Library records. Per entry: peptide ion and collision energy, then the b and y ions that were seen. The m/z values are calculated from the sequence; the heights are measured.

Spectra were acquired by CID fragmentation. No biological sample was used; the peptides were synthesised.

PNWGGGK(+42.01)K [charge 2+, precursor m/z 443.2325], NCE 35
147.113: 3 (y1)
212.103: 42 (b2)
317.218: 1 (y2)
337.685: 1 (y6 2+)
370.180: 2 (b7 2+)
374.240: 4 (y3)
394.706: 2 (y7 2+)
398.182: 20 (b3)
431.261: 16 (y4)
455.204: 1 (b4)
488.283: 48 (y5)
569.247: 1 (b6)
674.362: 100 (y6)
739.352: 6 (b7)
788.405: 23 (y7)

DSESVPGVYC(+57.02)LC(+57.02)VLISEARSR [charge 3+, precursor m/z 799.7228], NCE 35
518.209: 4 (b5)
813.908: 3 (y13 2+)
891.953: 1 (y15 2+)
940.479: 100 (y16 2+)
990.014: 3 (y17 2+)
1033.530: 3 (y18 2+)

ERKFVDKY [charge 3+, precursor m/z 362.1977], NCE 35
182.081: 21 (y1)
281.161: 11 (b4 2+)
310.176: 11 (y2)
336.174: 21 (y5 2+)
388.208: 11 (b6 2+)
414.246: 16 (b3)
425.203: 21 (y3)
452.256: 100 (b7 2+)
524.271: 16 (y4)

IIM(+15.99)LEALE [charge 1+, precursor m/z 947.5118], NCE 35
374.211: 5 (b3)
461.224: 3 (y4)
487.295: 3 (b4)
574.308: 12 (y5)
616.337: 12 (b5)
687.375: 62 (b6)
721.344: 4 (y6)
800.459: 100 (b7)

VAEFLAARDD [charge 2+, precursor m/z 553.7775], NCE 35
171.113: 12 (b2)
249.072: 29 (y2)
300.155: 19 (b3)
330.669: 3 (y6 2+)
404.203: 2 (y7 2+)
405.173: 53 (y3)
429.745: 13 (b8 2+)
447.224: 31 (b4)
468.725: 28 (y8 2+)
476.210: 100 (y4)
487.259: 63 (b9 2+)
504.243: 17 (y9 2+)
547.247: 58 (y5)
560.308: 18 (b5)
631.345: 53 (b6)
660.331: 75 (y6)
702.382: 29 (b7)
807.400: 55 (y7)
858.483: 76 (b8)
936.442: 37 (y8)
973.510: 7 (b9)
1007.479: 7 (y9)

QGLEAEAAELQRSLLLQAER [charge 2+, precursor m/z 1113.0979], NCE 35
663.896: 30 (y11 2+)
799.455: 50 (y14 2+)
899.411: 100 (b9)
929.541: 20 (y8)
1012.495: 10 (b10)
1213.701: 20 (y10)
1326.785: 10 (y11)

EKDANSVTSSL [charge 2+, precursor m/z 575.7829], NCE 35
219.134: 19 (y2)
258.145: 3 (b2)
306.166: 13 (y3)
373.172: 6 (b3)
407.214: 41 (y4)
444.209: 56 (b4)
466.720: 3 (b9 2+)
506.282: 14 (y5)
510.236: 57 (b10 2+)
511.262: 22 (y10 2+)
558.252: 100 (b5)
593.314: 16 (y6)
645.284: 6 (b6)
707.357: 3 (y7)
744.352: 24 (b7)
845.400: 13 (b8)
893.421: 5 (y9)
932.432: 19 (b9)
1019.464: 3 (b10)

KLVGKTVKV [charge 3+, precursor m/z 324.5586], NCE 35
223.652: 2 (y4 2+)
246.181: 100 (y2)
365.745: 2 (y7 2+)
422.287: 3 (y8 2+)
427.795: 7 (b8 2+)
446.297: 1 (y4)

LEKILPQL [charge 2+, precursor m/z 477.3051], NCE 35
243.134: 19 (b2)
260.160: 3 (y2)
347.729: 2 (b6 2+)
356.242: 6 (y6 2+)
357.213: 100 (y3)
371.229: 8 (b3)
411.758: 79 (b7 2+)
420.763: 7 (y7 2+)
470.297: 15 (y4)
484.313: 14 (b4)
583.381: 7 (y5)
597.397: 91 (b5)
694.450: 7 (b6)
711.476: 38 (y6)
822.508: 17 (b7)
840.519: 6 (y7)

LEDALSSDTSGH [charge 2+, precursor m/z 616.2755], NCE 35
213.098: 3 (y2)
243.134: 11 (b2)
300.130: 7 (y3)
345.638: 2 (y7 2+)
358.161: 13 (b3)
401.178: 12 (y4)
402.180: 3 (y8 2+)
429.198: 17 (b4)
495.212: 2 (y10 2+)
516.205: 16 (y5)
542.282: 38 (b5)
559.733: 10 (y11 2+)
603.237: 23 (y6)
629.314: 7 (b6)
690.269: 100 (y7)
716.346: 4 (b7)
803.353: 35 (y8)
831.373: 6 (b8)
874.390: 13 (y9)
932.421: 3 (b9)
989.417: 46 (y10)
1019.453: 2 (b10)
1076.474: 1 (b11)

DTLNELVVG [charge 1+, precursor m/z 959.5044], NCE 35
573.251: 2 (b5)
686.336: 10 (b6)
785.404: 69 (b7)
884.472: 100 (b8)

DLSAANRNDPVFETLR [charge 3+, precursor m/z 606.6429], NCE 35
229.118: 7 (b2)
316.150: 3 (b3)
333.184: 4 (y5 2+)
387.187: 2 (b4)
389.251: 3 (y3)
431.245: 18 (y7 2+)
458.225: 3 (b5)
479.223: 8 (b9 2+)
488.759: 2 (y8 2+)
518.293: 9 (y4)
527.749: 4 (b10 2+)
545.780: 3 (y9 2+)
572.267: 3 (b6)
577.283: 23 (b11 2+)
623.831: 2 (y10 2+)
650.818: 7 (b12 2+)
665.362: 31 (y5)
680.852: 14 (y11 2+)
715.339: 2 (b13 2+)
716.371: 29 (y12 2+)
751.889: 26 (y13 2+)
764.430: 3 (y6)
765.863: 2 (b14 2+)
795.405: 100 (y14 2+)
861.483: 15 (y7)
957.438: 9 (b9)
1153.560: 1 (b11)